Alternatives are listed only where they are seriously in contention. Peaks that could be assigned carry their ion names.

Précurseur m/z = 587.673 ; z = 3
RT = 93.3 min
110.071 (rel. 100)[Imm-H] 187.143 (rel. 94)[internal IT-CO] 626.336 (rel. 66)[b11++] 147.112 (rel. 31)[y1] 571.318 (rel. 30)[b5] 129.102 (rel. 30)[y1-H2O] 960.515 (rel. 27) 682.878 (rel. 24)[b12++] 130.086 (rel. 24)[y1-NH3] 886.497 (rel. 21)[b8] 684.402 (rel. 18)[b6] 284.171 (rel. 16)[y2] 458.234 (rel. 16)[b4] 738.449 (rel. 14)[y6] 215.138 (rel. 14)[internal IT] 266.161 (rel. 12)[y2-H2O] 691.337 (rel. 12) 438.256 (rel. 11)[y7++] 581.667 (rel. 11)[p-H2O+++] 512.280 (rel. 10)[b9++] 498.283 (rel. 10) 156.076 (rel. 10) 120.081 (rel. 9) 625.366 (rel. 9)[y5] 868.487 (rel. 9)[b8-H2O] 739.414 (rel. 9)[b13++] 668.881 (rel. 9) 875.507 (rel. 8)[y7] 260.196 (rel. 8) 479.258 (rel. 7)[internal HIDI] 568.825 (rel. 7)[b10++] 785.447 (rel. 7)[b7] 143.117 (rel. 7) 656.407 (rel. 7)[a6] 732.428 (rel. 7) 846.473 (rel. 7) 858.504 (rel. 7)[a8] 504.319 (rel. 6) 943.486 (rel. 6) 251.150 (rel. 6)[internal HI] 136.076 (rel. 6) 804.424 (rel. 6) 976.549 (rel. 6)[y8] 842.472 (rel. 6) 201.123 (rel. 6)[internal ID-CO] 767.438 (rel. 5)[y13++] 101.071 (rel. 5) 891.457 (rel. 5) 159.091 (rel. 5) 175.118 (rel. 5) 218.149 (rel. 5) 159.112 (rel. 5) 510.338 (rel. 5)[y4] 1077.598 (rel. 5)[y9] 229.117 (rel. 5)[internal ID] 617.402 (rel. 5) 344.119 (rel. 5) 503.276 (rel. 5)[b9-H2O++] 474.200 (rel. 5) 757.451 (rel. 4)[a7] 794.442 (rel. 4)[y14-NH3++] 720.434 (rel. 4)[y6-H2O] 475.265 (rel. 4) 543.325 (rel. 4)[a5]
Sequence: RATEIITTHIDILHK (0.99)
Chemical formula: C78H133N23O23
Monoisotopic mass: 1759.9945 Da
Matched intensity: 79%
Bonds covered: 12 of 14
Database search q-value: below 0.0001
Neutral mass: 1759.997 Da

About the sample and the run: Percoll-gradient chloroplasts from rosette leaves; lysis with PreOmics iST buffer, S-trap trypsin digestion; nanoLC (EASY-nLC 1200, Aurora 25 cm C18, 160 min gradient) on Q Exactive HF, positive ESI, data-dependent top-12 MS/MS; label-free quantification. The sample: organism: Arabidopsis thaliana; strain: Col-0; material: purified chloroplasts from rosette leaves; time: about 9 weeks after sowing; medium: potting mix, short day (10 h light); extract: PreOmics iST lysis, S-trap tryptic digest. Proteolysis was carried out with trypsin. Which instrument and fragmentation? Q Exactive HF and HCD.